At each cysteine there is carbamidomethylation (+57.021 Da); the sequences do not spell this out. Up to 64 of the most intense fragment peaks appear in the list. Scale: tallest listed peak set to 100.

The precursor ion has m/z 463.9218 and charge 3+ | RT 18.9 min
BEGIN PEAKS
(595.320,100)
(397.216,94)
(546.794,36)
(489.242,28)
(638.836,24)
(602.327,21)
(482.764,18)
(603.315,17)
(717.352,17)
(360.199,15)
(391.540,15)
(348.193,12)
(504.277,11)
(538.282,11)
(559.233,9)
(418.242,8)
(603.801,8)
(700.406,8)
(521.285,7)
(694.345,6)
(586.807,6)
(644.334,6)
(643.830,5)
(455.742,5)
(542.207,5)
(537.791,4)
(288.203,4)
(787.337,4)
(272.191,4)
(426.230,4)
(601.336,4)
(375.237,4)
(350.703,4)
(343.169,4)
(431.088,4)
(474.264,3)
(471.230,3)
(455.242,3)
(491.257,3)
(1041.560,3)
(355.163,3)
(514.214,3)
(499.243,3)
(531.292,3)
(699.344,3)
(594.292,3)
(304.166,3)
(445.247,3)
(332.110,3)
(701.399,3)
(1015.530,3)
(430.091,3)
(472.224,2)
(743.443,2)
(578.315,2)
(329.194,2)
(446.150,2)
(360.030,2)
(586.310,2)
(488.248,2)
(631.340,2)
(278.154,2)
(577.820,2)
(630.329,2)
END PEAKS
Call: LSPQEYEVLRR (near certain)
Modifications: none
Matched intensity: 52%
Cleavages seen: 6 of 10
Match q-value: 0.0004
From protein: Peptide methionine sulfoxide reductase MsrB (msrB, Q1D9V3)
Residues: 16-26
Observed mass: 1388.744 Da
Labelled peaks: y4(2+) (272.191), internal PQE (355.163), y9(3+) (397.216), y6(2+) (418.242), y10(3+) (426.230), y7(2+) (482.764), y8-18(2+) (537.791), y8-17(2+) (538.282), y8(2+) (546.794), y9-18(2+) (586.310), y9-17(2+) (586.807), y9(2+) (595.320), y10-17(2+) (630.329), y10(2+) (638.836)
Likely interfering peptide: ISEDNLDIENAR, charge 3, m/z 463.56; its peaks: y3 (360.199), y4 (489.242), b5 (559.233), y5 (602.327), y6 (717.352)

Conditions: Derived from Myxococcus xanthus DK 1622. Experimental condition: strain: DK1622 background; material: cells. Digestion of the proteins employed trypsin. Mass spectrometer: Orbitrap Exploris 480. Fragmentation method: HCD.